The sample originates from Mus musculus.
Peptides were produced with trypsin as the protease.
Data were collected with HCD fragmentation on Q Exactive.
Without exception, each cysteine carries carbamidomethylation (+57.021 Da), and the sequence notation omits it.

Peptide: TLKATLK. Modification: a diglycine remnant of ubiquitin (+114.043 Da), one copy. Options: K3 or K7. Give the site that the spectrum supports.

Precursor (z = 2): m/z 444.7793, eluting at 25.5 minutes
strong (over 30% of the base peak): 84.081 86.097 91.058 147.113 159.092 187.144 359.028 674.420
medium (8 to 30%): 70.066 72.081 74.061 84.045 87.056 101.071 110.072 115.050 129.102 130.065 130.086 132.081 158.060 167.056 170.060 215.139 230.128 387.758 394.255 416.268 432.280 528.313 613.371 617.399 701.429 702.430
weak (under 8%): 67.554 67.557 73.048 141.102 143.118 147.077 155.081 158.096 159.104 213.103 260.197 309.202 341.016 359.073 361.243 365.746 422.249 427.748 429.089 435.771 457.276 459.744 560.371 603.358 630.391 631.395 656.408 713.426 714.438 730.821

Putting the modification on K3 matches y1 at 147.113, y2 at 260.197 and y4 at 432.280; putting it on K7 does not. The site is K3: TLK[+114.0429]ATLK.

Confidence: secure, 99%
Interpreted peaks: [(147.11, "y1"), (260.20, "y2"), (361.24, "y3"), (432.28, "y4"), (674.42, "y5"), (394.26, "y6++"), (215.14, "b2"), (457.28, "b3"), (528.31, "b4"), (129.10, "y1-H2O"), (130.09, "y1-NH3"), (656.41, "y5-H2O"), (74.06, "a1"), (187.14, "a2"), (435.77, "prec-H2O++"), (84.08, "imm. K-NH3"), (86.10, "imm. L/I")]